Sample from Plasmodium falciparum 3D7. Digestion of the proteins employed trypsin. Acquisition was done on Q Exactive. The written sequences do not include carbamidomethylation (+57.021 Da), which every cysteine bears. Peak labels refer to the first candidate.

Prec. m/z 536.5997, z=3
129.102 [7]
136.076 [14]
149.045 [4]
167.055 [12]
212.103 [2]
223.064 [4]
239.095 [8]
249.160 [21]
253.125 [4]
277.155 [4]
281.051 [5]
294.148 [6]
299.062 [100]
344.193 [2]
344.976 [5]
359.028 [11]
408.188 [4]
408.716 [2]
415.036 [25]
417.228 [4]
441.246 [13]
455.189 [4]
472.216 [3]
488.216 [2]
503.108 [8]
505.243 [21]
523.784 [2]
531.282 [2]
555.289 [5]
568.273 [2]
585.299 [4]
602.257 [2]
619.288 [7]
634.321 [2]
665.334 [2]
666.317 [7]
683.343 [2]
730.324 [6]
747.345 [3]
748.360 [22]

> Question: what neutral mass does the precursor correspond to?
Take the m/z, subtract 1.00728, multiply what remains by 3, and you get 1606.777 Da.

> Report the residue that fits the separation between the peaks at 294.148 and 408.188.
That is a gap of 114.040, so it matches asparagine (N) (residue mass 114.043).

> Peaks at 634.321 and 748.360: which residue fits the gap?
The observed gap, 114.039, agrees with the residue mass of asparagine (N), 114.043.

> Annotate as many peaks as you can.
294.148 = y2, 408.188 = y3, 505.243 = y4, 253.125 = y4^2+, 619.288 = y5, 747.345 = y6, 666.317 = y11^2+, 277.155 = b2, 634.321 = b5, 748.360 = b6, 129.102 = y1-H2O, 344.193 = y3-CH4SO, 441.246 = y4-CH4SO, 488.216 = y4-NH3, 555.289 = y5-CH4SO, 602.257 = y5-NH3, 683.343 = y6-CH4SO, 730.324 = y6-NH3, 249.160 = a2, 472.216 = internal-KDNN, 136.076 = Y immonium

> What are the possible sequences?
YIKDNNLQNPNM[Oxidation]K
Match confidence: confident, 99%

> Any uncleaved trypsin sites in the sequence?
1 (after K3).

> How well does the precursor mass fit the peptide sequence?
We calculate m/z 536.5997, so the error is 0.0 ppm.

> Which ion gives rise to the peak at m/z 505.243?
m/z 505.243: y4, the last 4 residues (PNMK), charge 1+.

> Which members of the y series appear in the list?
y2, y3, y4, y5, y6 and y11.